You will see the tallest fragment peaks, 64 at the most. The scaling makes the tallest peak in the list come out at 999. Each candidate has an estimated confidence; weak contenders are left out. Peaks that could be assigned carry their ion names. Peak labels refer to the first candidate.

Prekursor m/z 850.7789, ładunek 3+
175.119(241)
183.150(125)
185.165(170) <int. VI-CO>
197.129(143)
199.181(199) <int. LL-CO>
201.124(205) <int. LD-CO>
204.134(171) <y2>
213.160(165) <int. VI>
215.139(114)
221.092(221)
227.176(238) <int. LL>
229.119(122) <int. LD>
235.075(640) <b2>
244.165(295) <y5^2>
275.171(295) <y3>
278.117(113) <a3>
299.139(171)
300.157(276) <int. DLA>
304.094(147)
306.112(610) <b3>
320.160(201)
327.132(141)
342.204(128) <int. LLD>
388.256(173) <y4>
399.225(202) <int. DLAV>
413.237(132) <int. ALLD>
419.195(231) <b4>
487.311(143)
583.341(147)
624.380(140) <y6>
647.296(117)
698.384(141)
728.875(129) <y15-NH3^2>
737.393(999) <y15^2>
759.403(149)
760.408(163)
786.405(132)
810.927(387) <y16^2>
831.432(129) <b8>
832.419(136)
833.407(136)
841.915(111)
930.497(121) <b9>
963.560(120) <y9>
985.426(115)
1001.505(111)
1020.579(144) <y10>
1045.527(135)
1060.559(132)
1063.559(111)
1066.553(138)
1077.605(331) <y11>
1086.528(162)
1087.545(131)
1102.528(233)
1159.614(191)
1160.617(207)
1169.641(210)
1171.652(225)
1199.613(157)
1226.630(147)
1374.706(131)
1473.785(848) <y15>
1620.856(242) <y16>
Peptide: M(ox)SALLDLAVFPGNQGGPLEHVIAGK
Est. probability: 0.90
Chemical formula: C114H184N30O34S
Calculated monoisotopic mass: 2549.3312 Da
Error: -6.4 ppm
Matched intensity: 60%
Bond coverage: 14 of 24
From protein: Serine hydroxymethyltransferase (glyA, A0ABY0U9V5)
Residues: 254-278
Measured neutral mass: 2549.315 Da
Residues the ladder does not order: M1-S2, L5-A8, P11-Q14, P17-E19, G24-K25

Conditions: Sample source (organism): Maribacter sp. MAR_2009_72. Sample conditions: strain: MAR_2009_72 (DSM 29384); material: cells; medium: HaHa_100V with 0.3 g/L casamino acids; treatment: galactose; dose: 2 g/L; time: harvest at OD600 0.25. The enzyme used for digestion was trypsin. Fragmentation: HCD; instrument: Q Exactive HF.